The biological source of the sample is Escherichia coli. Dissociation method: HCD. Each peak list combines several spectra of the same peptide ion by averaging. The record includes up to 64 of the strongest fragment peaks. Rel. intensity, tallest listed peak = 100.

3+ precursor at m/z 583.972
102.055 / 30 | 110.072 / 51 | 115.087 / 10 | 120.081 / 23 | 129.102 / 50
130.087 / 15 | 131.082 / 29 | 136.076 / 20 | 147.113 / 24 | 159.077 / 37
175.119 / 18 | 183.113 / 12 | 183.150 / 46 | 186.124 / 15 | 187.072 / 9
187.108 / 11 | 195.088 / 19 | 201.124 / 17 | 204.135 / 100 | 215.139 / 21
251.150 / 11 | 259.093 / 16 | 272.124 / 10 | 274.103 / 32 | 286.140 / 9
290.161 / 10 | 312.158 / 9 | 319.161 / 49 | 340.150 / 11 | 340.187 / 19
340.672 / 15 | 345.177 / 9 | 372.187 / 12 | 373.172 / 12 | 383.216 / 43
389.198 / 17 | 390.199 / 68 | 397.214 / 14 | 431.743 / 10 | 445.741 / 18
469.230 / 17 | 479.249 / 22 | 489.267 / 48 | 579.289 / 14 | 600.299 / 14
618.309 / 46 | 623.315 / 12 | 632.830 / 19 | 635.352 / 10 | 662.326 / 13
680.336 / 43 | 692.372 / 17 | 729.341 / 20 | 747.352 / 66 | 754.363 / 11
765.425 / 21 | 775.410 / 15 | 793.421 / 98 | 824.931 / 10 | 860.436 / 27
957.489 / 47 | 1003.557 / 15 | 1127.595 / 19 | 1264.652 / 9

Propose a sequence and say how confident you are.
TGDVIHGLPLEEVADGK - 99%

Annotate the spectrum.
- Imm-E, 102.055
- Imm-H, 110.072
- y1-H2O, 129.102
- y1-NH3, 130.087
- a2, 131.082
- y1, 147.113
- b2, 159.077
- y2-H2O, 186.124
- int(AD), 187.072
- y2-NH3, 187.108
- int(HG), 195.088
- y2, 204.135
- int(IH), 251.150
- int(EE), 259.093
- int(GDV), 272.124
- b3, 274.103
- int(VAD), 286.140
- b6^2, 312.158
- y3, 319.161
- int(PLE), 340.187
- b7^2, 340.672
- a4, 345.177
- y4-H2O, 372.187
- b4, 373.172
- y4, 390.199
- b8^2, 397.214
- b9^2, 445.741
- int(PLEE), 469.230
- y9^2, 479.249
- y5, 489.267
- y6-H2O, 600.299
- y6, 618.309
- b6, 623.315
- y12^2, 632.830
- b7-H2O, 662.326
- b7, 680.336
- y7-H2O, 729.341
- y7, 747.352
- a8, 765.425
- b8-H2O, 775.410
- b8, 793.421
- y16^2, 824.931
- y8, 860.436
- y9, 957.489
- b10, 1003.557
- y11, 1127.595
- y12, 1264.652

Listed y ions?
y1, y2, y3, y4, y5, y6, y7, y8, y9, y11, y12 and y16.

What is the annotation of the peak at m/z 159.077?
m/z 159.077 is assigned as b2, that is, the first 2 residues (TG), charge 1+.